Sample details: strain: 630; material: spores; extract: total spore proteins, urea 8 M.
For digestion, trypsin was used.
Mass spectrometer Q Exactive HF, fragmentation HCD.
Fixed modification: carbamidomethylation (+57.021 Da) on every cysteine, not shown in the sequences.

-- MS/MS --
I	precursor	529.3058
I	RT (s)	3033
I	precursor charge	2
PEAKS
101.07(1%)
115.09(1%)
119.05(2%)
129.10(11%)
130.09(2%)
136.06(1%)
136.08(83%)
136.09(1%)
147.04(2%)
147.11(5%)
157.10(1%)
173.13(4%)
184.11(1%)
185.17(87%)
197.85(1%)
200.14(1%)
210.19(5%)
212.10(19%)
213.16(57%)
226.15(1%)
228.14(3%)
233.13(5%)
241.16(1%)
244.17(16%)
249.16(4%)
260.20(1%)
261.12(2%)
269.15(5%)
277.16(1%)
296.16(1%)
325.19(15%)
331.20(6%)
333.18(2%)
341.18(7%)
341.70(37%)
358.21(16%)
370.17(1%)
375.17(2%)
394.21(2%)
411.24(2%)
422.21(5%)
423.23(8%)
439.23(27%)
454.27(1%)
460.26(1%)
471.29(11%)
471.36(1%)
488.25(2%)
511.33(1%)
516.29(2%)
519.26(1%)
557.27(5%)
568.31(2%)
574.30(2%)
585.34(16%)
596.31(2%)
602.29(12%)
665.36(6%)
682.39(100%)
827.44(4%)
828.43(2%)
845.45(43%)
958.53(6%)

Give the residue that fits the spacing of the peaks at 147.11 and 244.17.
Peak-to-peak difference 97.06; matches proline (P), residue mass 97.05.

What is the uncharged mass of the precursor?
1056.597 Da, calculated as (m/z − 1.00728) × 2.

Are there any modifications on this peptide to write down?
None.

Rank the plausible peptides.
VLYPNLNPK (confident)

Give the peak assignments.
y1 (147.11), y2 (244.17), y3 (358.21), y4 (471.29), y6 (682.39), y6++ (341.70), y7 (845.45), y7++ (423.23), y8 (958.53), b2 (213.16), y1-H2O (129.10), y1-NH3 (130.09), y2-H2O (226.15), y3-NH3 (341.18), y4-NH3 (454.27), y5-NH3 (568.31), y6-NH3 (665.36), y6-NH3++ (333.18), a2 (185.17), internal PN-CO (184.11), internal NL-CO (200.14), internal PN (212.10), internal NL (228.14), internal YP-CO (233.13), internal LY-CO (249.16), internal YP (261.12), internal LY (277.16), internal PNL (325.19), internal YPN (375.17), internal PNLN (439.23), imm. Y (136.08)

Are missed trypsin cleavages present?
Missed sites: 0.

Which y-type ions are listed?
y1, y2, y3, y4, y6, y7 and y8.